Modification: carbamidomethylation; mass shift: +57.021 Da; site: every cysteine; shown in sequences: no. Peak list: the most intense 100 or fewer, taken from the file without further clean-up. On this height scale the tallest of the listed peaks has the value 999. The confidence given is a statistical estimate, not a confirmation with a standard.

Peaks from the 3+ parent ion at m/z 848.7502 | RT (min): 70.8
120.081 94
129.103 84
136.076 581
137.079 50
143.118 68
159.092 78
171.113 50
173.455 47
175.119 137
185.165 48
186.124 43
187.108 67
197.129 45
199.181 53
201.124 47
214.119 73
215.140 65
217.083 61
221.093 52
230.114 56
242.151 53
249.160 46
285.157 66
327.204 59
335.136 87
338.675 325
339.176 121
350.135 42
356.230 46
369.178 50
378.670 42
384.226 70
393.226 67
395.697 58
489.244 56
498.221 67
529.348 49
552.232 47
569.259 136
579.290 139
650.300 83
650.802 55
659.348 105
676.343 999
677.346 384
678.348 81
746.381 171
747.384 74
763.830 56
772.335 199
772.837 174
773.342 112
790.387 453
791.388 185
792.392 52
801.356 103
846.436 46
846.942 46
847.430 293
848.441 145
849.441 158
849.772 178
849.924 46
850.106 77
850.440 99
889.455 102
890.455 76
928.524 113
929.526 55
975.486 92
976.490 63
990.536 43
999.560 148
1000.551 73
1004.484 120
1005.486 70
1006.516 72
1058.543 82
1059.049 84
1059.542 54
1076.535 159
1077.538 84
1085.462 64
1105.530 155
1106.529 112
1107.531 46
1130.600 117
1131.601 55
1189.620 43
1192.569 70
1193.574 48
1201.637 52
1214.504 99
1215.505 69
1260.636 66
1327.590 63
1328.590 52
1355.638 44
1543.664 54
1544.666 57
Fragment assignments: 175.119 [y1] | 489.244 [y4] | 659.348 [y6] | 746.381 [y7] | 975.486 [y9] | 1076.535 [y10] | 1189.620 [y11] | 171.113 [b2] | 285.157 [b3] | 384.226 [b4] | 846.436 [b8] | 1192.569 [b11] | 1355.638 [b12] | 143.118 [a2] | 356.230 [a4] | 327.204 [int NVL] | 350.135 [int GEY] | 136.076 [imm. Y] | 137.079 [imm. Y+i] | 747.384 [y7+i] | 976.490 [y9+i] | 1077.538 [y10+i] | 1193.574 [b11+i]
Peptide candidates:
1. IGNVLGEYSCVYLTQTSGLNAER: 0.99
PTMs: only the fixed ones
Calculated mass: 2543.2326 Da
Precursor error: -1.5 ppm
Cleavages seen: 12 of 22

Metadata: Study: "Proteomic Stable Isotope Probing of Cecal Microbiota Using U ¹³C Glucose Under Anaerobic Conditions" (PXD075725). Experimental condition: organism: mouse cecal microbiota; treatment: 100% U-13C glucose labelling; medium: deoxygenated M9 medium with 0.3 g/L sodium thioglycolate; setting: anaerobic incubation. The digestion used trypsin. Mass spectrometer Orbitrap Fusion Lumos, fragmentation HCD.